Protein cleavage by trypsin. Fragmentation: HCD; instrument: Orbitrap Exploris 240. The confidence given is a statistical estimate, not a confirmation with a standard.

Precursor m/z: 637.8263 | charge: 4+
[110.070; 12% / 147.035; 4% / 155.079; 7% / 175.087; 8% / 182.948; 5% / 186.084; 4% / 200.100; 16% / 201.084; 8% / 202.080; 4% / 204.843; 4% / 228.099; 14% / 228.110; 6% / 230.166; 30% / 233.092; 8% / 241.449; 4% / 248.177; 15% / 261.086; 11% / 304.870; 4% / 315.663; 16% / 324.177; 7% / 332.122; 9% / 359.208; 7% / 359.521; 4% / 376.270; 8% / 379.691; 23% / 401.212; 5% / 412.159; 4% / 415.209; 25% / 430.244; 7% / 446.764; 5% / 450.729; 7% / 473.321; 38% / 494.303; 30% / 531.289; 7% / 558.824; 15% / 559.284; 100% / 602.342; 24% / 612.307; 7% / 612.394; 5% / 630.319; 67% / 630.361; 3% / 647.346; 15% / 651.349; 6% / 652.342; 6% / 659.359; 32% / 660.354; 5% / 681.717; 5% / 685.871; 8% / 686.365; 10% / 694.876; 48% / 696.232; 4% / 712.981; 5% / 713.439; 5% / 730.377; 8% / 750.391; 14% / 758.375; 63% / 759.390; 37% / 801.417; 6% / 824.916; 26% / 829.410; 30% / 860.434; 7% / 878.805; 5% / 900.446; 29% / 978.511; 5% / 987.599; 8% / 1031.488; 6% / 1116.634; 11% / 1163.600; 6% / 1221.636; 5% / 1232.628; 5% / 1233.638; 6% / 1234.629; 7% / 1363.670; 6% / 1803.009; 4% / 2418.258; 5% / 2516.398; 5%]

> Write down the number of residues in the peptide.
20 residues.

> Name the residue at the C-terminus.
K = lysine.

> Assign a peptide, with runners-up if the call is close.
1. (+229.16)-EAEAQAAMEANSEGSLTRPK(+229.16) 0.99

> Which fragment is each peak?
internal AN 186.084, internal AQ 200.100, internal AE 201.084, internal NS 202.080, cleaved tag 230.166, internal ME-CO 233.092, internal ME 261.086, internal AME 332.122, b1 359.208, y1 376.270, b2 430.244, y2 473.321, y7^2+ 494.303, a3 531.289, y8^2+ 558.824, b3 559.284, y9^2+ 602.342, b4-H2O 612.307, y3-NH3 612.394, b4 630.319, y10^2+ 659.359, y11-H2O^2+ 685.871, y11-NH3^2+ 686.365, y11^2+ 694.876, y4-NH3 713.439, a5 730.377, y12-H2O^2+ 750.391, b5 758.375, y12^2+ 759.390, a6 801.417, y13^2+ 824.916, b6 829.410, y14^2+ 860.434, b7 900.446, y7 987.599, b8 1031.488, y8 1116.634

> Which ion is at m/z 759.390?
For m/z 759.390, the assignment is y12^2+: the last 12 residues (EANSEGSLTRPK), charge 2+.